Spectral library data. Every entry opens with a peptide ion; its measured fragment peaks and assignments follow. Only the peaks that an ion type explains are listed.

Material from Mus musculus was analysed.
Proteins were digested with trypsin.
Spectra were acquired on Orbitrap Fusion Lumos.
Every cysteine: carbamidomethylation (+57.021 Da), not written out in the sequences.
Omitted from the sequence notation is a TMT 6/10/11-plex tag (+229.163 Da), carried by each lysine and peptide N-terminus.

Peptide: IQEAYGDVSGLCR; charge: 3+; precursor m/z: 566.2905
(133.043 10%) <C(cam) immonium>
(136.076 100%) <Y immonium>
(158.093 7%) <y1-NH3>
(175.119 28%) <y1>
(230.171 99%) <whole tag>
(315.260 9%) <a1>
(318.124 18%) <y2-NH3>
(343.255 23%) <b1>
(471.313 39%) <b2>
(505.256 29%) <y4>
(572.361 18%) <a3>
(592.288 67%) <y5>
(600.356 81%) <b3>
(643.398 13%) <a4>
(671.393 88%) <b4>
(691.356 24%) <y6>
(806.383 12%) <y7>
(863.404 23%) <y8>
(1006.504 35%) <b7>
(1026.467 11%) <y9>
Confidence: 99%

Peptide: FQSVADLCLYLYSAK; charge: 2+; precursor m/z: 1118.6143
(120.081 6%) <F immonium>
(133.043 5%) <C(cam) immonium>
(136.076 12%) <Y immonium>
(230.171 100%) <whole tag>
(246.128 4%) <internal-LC-CO>
(274.122 8%) <internal-LC>
(349.244 22%) <a1>
(376.277 28%) <y1>
(377.240 34%) <b1>
(437.185 6%) <internal-CLY>
(447.313 11%) <y2>
(477.303 6%) <a2>
(505.299 21%) <b2>
(534.346 18%) <y3>
(564.335 14%) <a3>
(574.319 5%) <b3-H2O>
(592.331 33%) <b3>
(663.403 14%) <a4>
(673.387 6%) <b4-H2O>
(691.399 22%) <b4>
(697.409 18%) <y4>
(762.435 10%) <b5>
(810.493 14%) <y5>
(877.462 60%) <b6>
(962.555 4%) <a7>
(973.555 7%) <y6>
(990.545 19%) <b7>
(1086.643 5%) <y7>
(1122.581 8%) <a8>
(1150.579 15%) <b8>
(1263.662 8%) <b9>
(1426.728 5%) <b10>
Confidence: 99%

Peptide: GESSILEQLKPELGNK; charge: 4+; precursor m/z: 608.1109
(199.108 7%) <internal-PE-CO>
(215.139 5%) <internal-LE-CO>
(227.103 12%) <internal-PE>
(230.171 100%) <whole tag>
(240.098 8%) <internal-EQ-H2O>
(243.134 9%) <internal-LE>
(258.109 3%) <internal-EQ>
(376.276 26%) <y1>
(388.240 4%) <a2>
(416.235 4%) <b2>
(471.350 10%) <internal-LK>
(490.320 9%) <y2>
(503.267 9%) <b3>
(547.341 26%) <y3>
(562.305 15%) <a4>
(572.289 22%) <b4-H2O>
(590.299 70%) <b4>
(599.409 9%) <internal-QLK>
(622.393 27%) <y7^2>
(660.425 20%) <y4>
(675.388 28%) <a5>
(678.935 13%) <y8^2>
(685.373 10%) <b5-H2O>
(703.384 69%) <b5>
(728.453 7%) <internal-EQLK>
(734.452 6%) <y9-NH3^2>
(742.965 9%) <y9^2>
(772.460 6%) <b10^2>
(788.473 4%) <a6>
(789.468 7%) <y5>
(807.486 14%) <y10^2>
(816.468 24%) <b6>
(869.497 4%) <y6-NH3>
(885.514 3%) <b12^2>
(886.520 49%) <y6>
(945.509 12%) <b7>
(1073.570 6%) <b8>
Confidence: 99%

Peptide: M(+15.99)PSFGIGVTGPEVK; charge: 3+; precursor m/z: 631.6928
(120.081 20%) <F immonium>
(155.082 12%) <internal-GP>
(199.108 12%) <internal-PE-CO>
(201.124 7%) <internal-VT>
(227.103 18%) <internal-PE>
(230.171 79%) <whole tag>
(284.125 10%) <internal-GPE>
(342.219 5%) <y4-H2O^2>
(351.224 21%) <y4^2>
(376.277 100%) <y1>
(377.207 23%) <b1>
(383.195 11%) <internal-GPEV>
(475.345 56%) <y2>
(497.294 7%) <b3-CH4SO>
(561.292 8%) <b3>
(586.378 10%) <y3-H2O>
(604.388 31%) <y3>
(644.363 9%) <b4-CH4SO>
(701.384 30%) <b5-CH4SO>
(701.441 48%) <y4>
(708.361 11%) <b4>
(758.463 32%) <y5>
(765.383 57%) <b5>
(814.468 17%) <b6-CH4SO>
(850.472 7%) <a6>
(859.510 24%) <y6>
(871.490 39%) <b7-CH4SO>
(878.466 16%) <b6>
(935.488 39%) <b7>
(970.557 9%) <b8-CH4SO>
Confidence: 99%

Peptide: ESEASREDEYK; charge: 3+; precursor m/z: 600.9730
(136.076 21%) <Y immonium>
(230.170 100%) <whole tag>
(331.218 11%) <a1>
(359.213 18%) <b1>
(376.276 55%) <y1>
(445.232 13%) <b6^2>
(446.245 18%) <b2>
(509.754 8%) <b7^2>
(539.340 46%) <y2>
(547.293 15%) <a3>
(567.267 47%) <b8^2>
(575.287 46%) <b3>
(618.327 7%) <a4>
(646.325 32%) <b4>
(650.372 9%) <y3-H2O>
(668.383 36%) <y3>
(705.357 7%) <a5>
(721.852 16%) <y10^2>
(722.354 17%) <y10^2 isotope>
(733.357 12%) <b5>
(783.409 18%) <y4>
(872.431 14%) <b6-NH3>
(894.443 8%) <y5-H2O>
Confidence: 99%